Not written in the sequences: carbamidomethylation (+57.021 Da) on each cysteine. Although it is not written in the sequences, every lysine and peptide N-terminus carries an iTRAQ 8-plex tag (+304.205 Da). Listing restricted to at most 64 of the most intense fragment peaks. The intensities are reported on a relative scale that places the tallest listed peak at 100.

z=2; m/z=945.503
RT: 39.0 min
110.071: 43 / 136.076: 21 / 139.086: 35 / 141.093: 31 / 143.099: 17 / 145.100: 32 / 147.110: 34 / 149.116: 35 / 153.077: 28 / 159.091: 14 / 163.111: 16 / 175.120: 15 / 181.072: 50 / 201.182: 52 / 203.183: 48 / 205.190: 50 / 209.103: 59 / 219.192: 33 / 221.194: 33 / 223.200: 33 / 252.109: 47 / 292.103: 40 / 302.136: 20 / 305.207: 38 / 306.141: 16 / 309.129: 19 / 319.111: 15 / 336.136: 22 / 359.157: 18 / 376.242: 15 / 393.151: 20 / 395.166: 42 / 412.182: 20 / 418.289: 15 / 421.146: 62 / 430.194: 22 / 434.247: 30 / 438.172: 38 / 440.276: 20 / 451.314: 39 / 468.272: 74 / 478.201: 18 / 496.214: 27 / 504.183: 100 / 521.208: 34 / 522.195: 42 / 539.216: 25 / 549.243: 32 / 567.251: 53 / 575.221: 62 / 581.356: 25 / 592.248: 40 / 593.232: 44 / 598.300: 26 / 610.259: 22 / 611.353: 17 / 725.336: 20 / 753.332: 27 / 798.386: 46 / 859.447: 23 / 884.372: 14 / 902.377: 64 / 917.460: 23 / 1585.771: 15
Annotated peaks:
- Y immonium, 136.076
- a1, 440.276
- y1, 451.314
- b1, 468.272
- b2, 581.356
- y2, 611.353
- b4, 859.447
Proposed peptides:
1. YIYDASYVCK [about even]
Observed mass: 1888.991 Da

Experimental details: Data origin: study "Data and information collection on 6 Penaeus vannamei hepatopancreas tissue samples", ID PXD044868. Sampled organism(s): Penaeus vannamei. Conditions of this sample: material: hepatopancreas; treatment: white spot syndrome virus infection; time: 12 h post infection. Digestion was done with trypsin. Instrument: Q Exactive HF.